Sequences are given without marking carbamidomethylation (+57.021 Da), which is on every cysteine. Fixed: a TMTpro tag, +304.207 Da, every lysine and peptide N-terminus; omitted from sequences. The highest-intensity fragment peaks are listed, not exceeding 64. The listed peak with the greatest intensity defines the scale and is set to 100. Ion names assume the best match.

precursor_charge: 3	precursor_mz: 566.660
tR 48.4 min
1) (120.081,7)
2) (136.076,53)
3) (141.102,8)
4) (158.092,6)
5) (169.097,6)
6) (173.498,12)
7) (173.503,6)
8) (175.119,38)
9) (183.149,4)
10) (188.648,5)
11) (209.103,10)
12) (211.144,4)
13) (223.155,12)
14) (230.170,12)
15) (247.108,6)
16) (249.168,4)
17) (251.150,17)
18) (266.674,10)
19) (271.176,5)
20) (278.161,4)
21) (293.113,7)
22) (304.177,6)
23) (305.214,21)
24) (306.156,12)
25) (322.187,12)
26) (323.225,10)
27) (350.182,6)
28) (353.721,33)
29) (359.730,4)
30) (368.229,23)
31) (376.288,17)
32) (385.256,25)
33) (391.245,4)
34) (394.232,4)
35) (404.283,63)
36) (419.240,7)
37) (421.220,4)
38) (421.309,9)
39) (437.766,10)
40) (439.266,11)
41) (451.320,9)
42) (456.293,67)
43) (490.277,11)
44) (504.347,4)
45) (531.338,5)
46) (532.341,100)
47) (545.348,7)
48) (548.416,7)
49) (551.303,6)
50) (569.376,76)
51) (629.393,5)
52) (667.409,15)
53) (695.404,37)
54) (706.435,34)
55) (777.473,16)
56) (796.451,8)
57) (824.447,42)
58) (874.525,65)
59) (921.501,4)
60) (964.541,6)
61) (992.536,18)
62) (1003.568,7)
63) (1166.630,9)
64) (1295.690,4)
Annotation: 175.119: y1 +R, 385.256: y3 +PL, 456.293: y4 +A, 569.376: y5 +L, 706.435: y6 +H, 353.721: y6²⁺, 777.473: y7 +A, 874.525: y8 +P, 437.766: y8²⁺, 1003.568: y9 +E, 1166.630: y10 +Y, 404.283: b1 +V, 532.341: b2 +Q, 695.404: b3 +Y, 824.447: b4 +E, 921.501: b5 +P, 992.536: b6 +A, 158.092: y1-NH3, 271.176: y2-NH3, 368.229: y3-NH3, 439.266: y4-NH3, 376.288: a1, 504.347: a2, 667.409: a3, 796.451: a4, 964.541: a6, 141.102: int. PA-CO, 169.097: int. PA, 183.149: int. PL-CO, 209.103: int. AH, 211.144: int. PL, 223.155: int. HL-CO, 251.150: int. HL, 293.113: int. YE, 306.156: int. PAH, 322.187: int. AHL, 419.240: int. PAHL, 490.277: int. PAHLA, 136.076: immonium Y, 305.214: whole tag
Putative peptide: VQYEPAHLAPLR
Estimated probability: 99%
Close rivals: -
Mods: only the fixed ones
Molecular formula: C72[13C]7H125N19[15N]2O20
Theoretical neutral mass: 1696.9585 Da
Backbone bonds with an ion: 10 of 11
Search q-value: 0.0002
Protein: Zinc finger and BTB domain-containing protein 18 (Zbtb18, Q9JKY3)
Position in protein: 307-318
Species: Rattus norvegicus

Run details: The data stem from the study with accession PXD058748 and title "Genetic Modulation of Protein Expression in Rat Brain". The sample originates from Rattus norvegicus. Conditions of this sample: material: whole brain. Peptides were produced with trypsin as the protease. Acquired on Orbitrap Fusion with HCD.